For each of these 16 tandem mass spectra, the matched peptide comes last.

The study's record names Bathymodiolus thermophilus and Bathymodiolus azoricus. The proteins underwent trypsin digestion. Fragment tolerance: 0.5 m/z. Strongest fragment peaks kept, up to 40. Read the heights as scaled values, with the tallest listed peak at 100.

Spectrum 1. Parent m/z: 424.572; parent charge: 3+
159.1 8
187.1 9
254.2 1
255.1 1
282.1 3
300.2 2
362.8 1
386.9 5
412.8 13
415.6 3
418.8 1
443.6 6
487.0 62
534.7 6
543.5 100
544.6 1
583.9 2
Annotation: 386.9 = y6²⁺, 443.6 = y7²⁺ +L, 487.0 = y8²⁺ +S, 543.5 = y9²⁺ +L, 187.1 = b2 +DA, 300.2 = b3 +L, 282.1 = b3-H2O, 159.1 = a2
Top candidate: DALSLDHFLLK (prob. 0.90)
Formula: C59H94N14O17
Bond coverage: 4 of 10

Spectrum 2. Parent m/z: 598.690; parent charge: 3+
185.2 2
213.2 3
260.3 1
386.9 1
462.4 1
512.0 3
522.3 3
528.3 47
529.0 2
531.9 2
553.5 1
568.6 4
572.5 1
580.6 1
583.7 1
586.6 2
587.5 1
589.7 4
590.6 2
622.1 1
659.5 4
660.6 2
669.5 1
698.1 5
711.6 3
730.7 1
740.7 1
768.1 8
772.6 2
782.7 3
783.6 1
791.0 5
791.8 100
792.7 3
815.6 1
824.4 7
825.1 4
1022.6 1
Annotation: 659.5 = y6, 791.8 = y14²⁺, 528.3 = y14³⁺, 213.2 = b2 +VL, 512.0 = b9²⁺, 568.6 = b10²⁺ +L, 711.6 = b13²⁺ +SQA, 768.1 = b14²⁺ +L, 824.4 = b15²⁺ +L, 782.7 = y14-H2O²⁺, 660.6 = y6+i
Top candidate: VLPIDHAYLLSQALLK (prob. 0.90)
Formula: C85H140N20O22
Bond coverage: 6 of 15

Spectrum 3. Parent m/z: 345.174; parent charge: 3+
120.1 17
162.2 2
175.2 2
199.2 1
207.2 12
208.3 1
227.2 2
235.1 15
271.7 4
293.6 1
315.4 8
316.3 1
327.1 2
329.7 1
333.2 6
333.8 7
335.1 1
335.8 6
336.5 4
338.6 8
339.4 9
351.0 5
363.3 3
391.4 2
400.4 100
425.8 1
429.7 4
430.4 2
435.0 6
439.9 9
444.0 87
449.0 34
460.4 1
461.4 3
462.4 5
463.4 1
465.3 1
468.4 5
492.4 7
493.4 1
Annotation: 363.3 = y3 +STR, 492.4 = y4 +E, 315.4 = y5²⁺ +H, 351.0 = y6²⁺ +A, 400.4 = y7²⁺ +V, 444.0 = y8²⁺ +S, 235.1 = b2 +FS, 271.7 = b5²⁺ +VAH, 207.2 = a2, 339.4 = precursor-H2O³⁺, 120.1 = imm(F), 493.4 = y4+i
Top candidate: FSVAHESTR (prob. 0.99)
Formula: C44H68N14O15
Bond coverage: 6 of 8

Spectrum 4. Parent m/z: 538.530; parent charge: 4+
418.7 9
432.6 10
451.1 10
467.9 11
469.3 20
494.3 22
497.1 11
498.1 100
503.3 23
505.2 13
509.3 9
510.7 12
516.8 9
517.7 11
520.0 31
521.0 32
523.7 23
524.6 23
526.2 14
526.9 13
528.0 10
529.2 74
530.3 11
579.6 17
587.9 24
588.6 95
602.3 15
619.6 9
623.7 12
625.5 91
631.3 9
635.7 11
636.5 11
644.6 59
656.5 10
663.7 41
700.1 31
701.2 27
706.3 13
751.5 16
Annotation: 529.2 = y4, 523.7 = y8²⁺, 587.9 = y9²⁺ +E, 663.7 = y16³⁺, 751.5 = b6, 635.7 = b10²⁺ or y10-H2O²⁺, 644.6 = y5 or y10²⁺, 530.3 = y4+i
Top candidate: YPQPQHIIEYTHDLIQR (prob. 0.99)
Formula: C98H147N27O28
Bond coverage: 5 of 16

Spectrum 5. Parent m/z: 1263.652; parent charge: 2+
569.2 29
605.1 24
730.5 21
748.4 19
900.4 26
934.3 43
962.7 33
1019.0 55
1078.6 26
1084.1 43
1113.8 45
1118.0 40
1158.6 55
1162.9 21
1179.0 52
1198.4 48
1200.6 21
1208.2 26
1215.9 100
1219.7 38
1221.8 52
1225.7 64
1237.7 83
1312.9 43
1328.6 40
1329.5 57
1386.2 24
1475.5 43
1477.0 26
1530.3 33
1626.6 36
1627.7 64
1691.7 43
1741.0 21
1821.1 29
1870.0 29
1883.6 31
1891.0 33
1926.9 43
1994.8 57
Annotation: 730.5 = y6, 900.4 = y8 +LG, 1328.6 = y12, 1475.5 = y13 +F, 1691.7 = y15 +DT, 1994.8 = y18 +TSD, 1179.0 = y21²⁺ +PTY, 1198.4 = b11, 1626.6 = b15, 605.1 = a6
Top candidate: GIPTYTSDDTFILSDLGELLEVK (prob. 0.90)
Formula: C114H180N24O40
Bond coverage: 7 of 22

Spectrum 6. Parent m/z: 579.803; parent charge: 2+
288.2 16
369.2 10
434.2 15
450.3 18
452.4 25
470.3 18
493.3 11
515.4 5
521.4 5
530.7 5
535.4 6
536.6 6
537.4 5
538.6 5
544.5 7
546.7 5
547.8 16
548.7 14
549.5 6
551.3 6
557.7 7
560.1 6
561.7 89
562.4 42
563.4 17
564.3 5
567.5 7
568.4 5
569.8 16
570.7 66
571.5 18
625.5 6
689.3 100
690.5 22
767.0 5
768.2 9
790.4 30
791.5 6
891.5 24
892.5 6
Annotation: 493.3 = y5, 689.3 = y7 +PV, 790.4 = y8 +T, 891.5 = y9 +T, 551.3 = y11²⁺ +PL, 369.2 = b4, 470.3 = b5 +T, 567.5 = b6 +P, 452.4 = b5-H2O, 570.7 = precursor-H2O²⁺, 690.5 = y7+i, 791.5 = y8+i, 892.5 = y9+i
Top candidate: GPLTTPVGGGM(ox)R (prob. 0.99)
Formula: C48H83N15O16S
Bond coverage: 6 of 11

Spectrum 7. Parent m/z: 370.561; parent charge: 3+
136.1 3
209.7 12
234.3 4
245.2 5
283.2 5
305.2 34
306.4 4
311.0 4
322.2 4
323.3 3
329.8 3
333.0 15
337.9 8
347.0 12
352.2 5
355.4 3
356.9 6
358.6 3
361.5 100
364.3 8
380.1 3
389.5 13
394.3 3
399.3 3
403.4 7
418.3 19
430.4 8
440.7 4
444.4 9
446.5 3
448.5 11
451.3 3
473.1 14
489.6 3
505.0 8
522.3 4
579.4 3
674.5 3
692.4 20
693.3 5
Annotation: 234.3 = y2 +SK, 305.2 = y3 +A, 418.3 = y4 +I, 209.7 = y4²⁺, 380.1 = y8²⁺, 448.5 = y9²⁺ +H, 505.0 = y10²⁺ +I, 352.2 = b3 +TIH, 522.3 = b5 +LG, 579.4 = b6 +G, 692.4 = b7 +L, 347.0 = b7²⁺, 403.4 = b8²⁺ +I, 674.5 = b7-H2O, 337.9 = b7-H2O²⁺, 693.3 = b7+i
Top candidate: TIHLGGLIASK (prob. 0.99)
Formula: C50H88N14O14
Bond coverage: 8 of 10

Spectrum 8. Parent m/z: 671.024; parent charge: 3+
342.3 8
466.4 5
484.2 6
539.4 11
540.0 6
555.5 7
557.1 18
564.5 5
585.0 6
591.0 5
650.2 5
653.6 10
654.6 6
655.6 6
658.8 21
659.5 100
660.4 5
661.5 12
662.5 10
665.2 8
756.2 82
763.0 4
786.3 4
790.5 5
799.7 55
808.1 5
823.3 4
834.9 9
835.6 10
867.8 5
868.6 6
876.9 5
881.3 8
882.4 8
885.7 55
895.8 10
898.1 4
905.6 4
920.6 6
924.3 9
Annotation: 342.3 = y6²⁺, 557.1 = y10²⁺, 756.2 = y13²⁺ +PWD, 834.9 = y15²⁺ +AS, 484.2 = b5-NH3, 881.3 = b8-H2O, 882.4 = b8-NH3, 895.8 = b16-H2O²⁺, 799.7 = y14²⁺ or b14²⁺, 885.7 = y16²⁺ or y8
Top candidate: QLTASPWDNISDRLPLGK (prob. 0.90)
Formula: C89H143N25O28
Bond coverage: 4 of 17

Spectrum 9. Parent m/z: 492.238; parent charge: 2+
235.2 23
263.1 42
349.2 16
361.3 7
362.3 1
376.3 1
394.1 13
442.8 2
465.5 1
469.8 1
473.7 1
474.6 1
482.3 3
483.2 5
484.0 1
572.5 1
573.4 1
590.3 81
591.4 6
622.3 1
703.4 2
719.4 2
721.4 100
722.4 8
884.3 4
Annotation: 590.3 = y5, 721.4 = y6 +M, 361.3 = y6²⁺, 884.3 = y7 +Y, 442.8 = y7²⁺, 263.1 = b2 +VY, 394.1 = b3 +M, 622.3 = b5 +PM, 235.2 = a2, 483.2 = precursor-H2O²⁺, 591.4 = y5+i, 722.4 = y6+i
Top candidate: VYMPMTNK (prob. 0.99)
Formula: C43H70N10O12S2
Bond coverage: 4 of 7

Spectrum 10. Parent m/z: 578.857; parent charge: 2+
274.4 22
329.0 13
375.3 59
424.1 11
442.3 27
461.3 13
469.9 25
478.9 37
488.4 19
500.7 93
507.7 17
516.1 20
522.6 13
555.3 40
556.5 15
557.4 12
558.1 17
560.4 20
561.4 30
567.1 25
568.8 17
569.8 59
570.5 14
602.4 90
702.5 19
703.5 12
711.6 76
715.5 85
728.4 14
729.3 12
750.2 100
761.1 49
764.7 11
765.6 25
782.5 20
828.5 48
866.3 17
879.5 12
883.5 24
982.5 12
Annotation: 274.4 = y2 +VR, 375.3 = y3 +T, 488.4 = y4 +I, 602.4 = y5 +N, 715.5 = y6 +L, 828.5 = y7 +L, 478.9 = y8²⁺ +Q, 522.6 = y9²⁺ +S, 442.3 = b4, 555.3 = b5 +L, 782.5 = b7 +NI, 883.5 = b8 +T, 765.6 = b7-NH3, 569.8 = precursor-H2O²⁺
Top candidate: LSQLLNITVR (prob. 0.99)
Formula: C51H93N15O15
Bond coverage: 8 of 9

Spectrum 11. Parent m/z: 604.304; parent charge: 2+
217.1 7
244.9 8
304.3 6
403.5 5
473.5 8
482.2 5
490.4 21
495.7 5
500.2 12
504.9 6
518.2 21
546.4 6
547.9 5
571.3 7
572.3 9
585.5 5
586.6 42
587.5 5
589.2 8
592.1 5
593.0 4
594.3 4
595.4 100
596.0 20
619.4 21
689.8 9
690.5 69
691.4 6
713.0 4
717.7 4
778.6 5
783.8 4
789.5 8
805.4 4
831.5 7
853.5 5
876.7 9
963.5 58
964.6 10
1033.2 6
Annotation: 490.4 = y4, 619.4 = y5 +E, 690.5 = y6 +A, 789.5 = y7 +V, 876.7 = y8 +S, 963.5 = y9 +S, 482.2 = y9²⁺, 547.9 = y10²⁺ +M, 244.9 = b2 +LM, 518.2 = b5 +SSV, 805.4 = b8 +AES, 500.2 = b5-H2O, 571.3 = b6-H2O, 217.1 = a2, 595.4 = precursor-H2O²⁺, 691.4 = y6+i, 964.6 = y9+i
Top candidate: LMSSVAESVER (prob. 0.99)
Formula: C49H86N14O19S
Bond coverage: 8 of 10

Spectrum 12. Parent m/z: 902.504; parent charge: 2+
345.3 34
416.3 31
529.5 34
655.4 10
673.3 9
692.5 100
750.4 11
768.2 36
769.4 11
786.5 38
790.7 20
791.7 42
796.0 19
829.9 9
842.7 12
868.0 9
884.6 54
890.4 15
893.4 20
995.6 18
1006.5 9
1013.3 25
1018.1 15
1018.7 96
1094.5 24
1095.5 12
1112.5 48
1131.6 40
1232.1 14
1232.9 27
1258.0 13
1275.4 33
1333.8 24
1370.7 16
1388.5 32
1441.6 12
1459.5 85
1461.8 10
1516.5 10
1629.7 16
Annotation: 345.3 = y3 +GLR, 416.3 = y4 +A, 529.5 = y5 +L, 692.5 = y6 +Y, 791.7 = y7 +V, 1018.7 = y9 +NL, 1131.6 = y10 +I, 1232.9 = y11 +T, 1333.8 = y12 +T, 1461.8 = y13 +Q, 796.0 = y14²⁺ +E, 673.3 = b6, 786.5 = b7 +I, 1112.5 = b10 +NLV, 1629.7 = b15, 655.4 = b6-H2O, 995.6 = b9-H2O, 1094.5 = b10-H2O, 1370.7 = b12-H2O, 893.4 = precursor-H2O²⁺, 1095.5 = b10-H2O+i
Top candidate: NVEQTTINLVYLAGLR (prob. 0.99)
Formula: C80H134N22O25
Bond coverage: 12 of 15

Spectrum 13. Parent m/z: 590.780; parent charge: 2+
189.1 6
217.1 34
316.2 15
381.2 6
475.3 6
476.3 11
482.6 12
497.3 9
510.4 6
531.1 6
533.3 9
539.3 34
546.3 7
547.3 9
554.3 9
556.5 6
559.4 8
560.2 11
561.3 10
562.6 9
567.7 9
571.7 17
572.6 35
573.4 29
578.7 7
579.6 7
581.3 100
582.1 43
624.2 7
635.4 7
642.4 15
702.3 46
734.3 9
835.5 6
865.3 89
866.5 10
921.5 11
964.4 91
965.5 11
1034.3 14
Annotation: 381.2 = y3 +AYK, 539.3 = y5 +GT, 702.3 = y6 +Y, 865.3 = y7 +Y, 964.4 = y8 +V, 547.3 = y9²⁺ +E, 217.1 = b2 +SE, 316.2 = b3 +V, 642.4 = b5 +YY, 1034.3 = b9, 624.2 = b5-H2O, 189.1 = a2, 581.3 = precursor-H2O²⁺, 866.5 = y7+i, 965.5 = y8+i
Top candidate: SEVYYGTAYK (prob. 0.99)
Formula: C55H77N11O18
Bond coverage: 7 of 9

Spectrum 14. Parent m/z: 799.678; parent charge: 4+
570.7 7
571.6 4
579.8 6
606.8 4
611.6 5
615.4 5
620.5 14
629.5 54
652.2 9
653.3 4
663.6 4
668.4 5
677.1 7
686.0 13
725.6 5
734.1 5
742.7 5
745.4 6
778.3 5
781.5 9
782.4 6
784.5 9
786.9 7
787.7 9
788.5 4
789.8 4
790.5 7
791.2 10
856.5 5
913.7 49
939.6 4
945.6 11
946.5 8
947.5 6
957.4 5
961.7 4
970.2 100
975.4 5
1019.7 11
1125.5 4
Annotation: 745.4 = y7, 652.2 = y12²⁺, 856.5 = y16²⁺, 913.7 = y17²⁺ +N, 970.2 = y18²⁺ +I, 1019.7 = y19²⁺ +V, 957.4 = b10, 629.5 = b13²⁺ +SNV, 686.0 = b14²⁺ +I, 784.5 = b23³⁺, 620.5 = b13-H2O²⁺, 791.2 = y15-H2O²⁺ or b16-NH3²⁺
Top candidate: AASSDHAFVASNVINIPVVIKDTTPVVTSDK (prob. 0.90)
Formula: C141H231N37O47
Bond coverage: 8 of 30

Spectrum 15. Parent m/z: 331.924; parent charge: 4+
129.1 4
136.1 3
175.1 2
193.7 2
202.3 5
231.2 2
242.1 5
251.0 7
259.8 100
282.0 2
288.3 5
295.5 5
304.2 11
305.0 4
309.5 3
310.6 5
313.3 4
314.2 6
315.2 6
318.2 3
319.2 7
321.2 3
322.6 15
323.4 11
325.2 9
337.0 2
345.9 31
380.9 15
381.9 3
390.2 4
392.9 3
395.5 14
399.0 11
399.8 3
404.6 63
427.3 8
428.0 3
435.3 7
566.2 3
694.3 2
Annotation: 259.8 = y4²⁺, 345.9 = y6²⁺ +GD, 427.3 = y7²⁺ +Y, 242.1 = b2 +LK, 318.2 = b5²⁺ +ETY, 395.5 = b7-H2O²⁺, 399.0 = y10-H2O³⁺ or y10-NH3³⁺, 404.6 = b7²⁺ or y10³⁺, 136.1 = imm(Y)
Top candidate: LKETYGDDKQK (prob. 0.95)
Formula: C57H93N15O21
Bond coverage: 4 of 10

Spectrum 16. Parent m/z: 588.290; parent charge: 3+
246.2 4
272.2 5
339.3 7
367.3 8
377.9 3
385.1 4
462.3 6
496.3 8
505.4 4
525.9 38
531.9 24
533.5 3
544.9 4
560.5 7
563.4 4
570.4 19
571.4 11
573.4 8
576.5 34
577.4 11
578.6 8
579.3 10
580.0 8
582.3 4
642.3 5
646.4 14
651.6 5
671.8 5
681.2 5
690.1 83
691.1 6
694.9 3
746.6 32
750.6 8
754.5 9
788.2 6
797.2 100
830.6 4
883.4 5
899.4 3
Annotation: 246.2 = y2 +AR, 462.3 = y4 +SE, 754.5 = y6 +YE, 377.9 = y6²⁺, 883.4 = y7 +E, 560.5 = y9²⁺ +HV, 646.4 = y11²⁺ +TA, 690.1 = y12²⁺ +S, 746.6 = y13²⁺ +I, 797.2 = y14²⁺ +T, 531.9 = y14³⁺, 272.2 = b3 +GIT, 505.4 = b10²⁺, 651.6 = b12²⁺ +YE, 694.9 = b13²⁺ +S, 525.9 = y14-H2O³⁺, 367.3 = b4-H2O, 496.3 = b10-H2O²⁺
Top candidate: GITISTAHVEYESEAR (prob. 0.99)
Formula: C75H119N21O28
Bond coverage: 10 of 15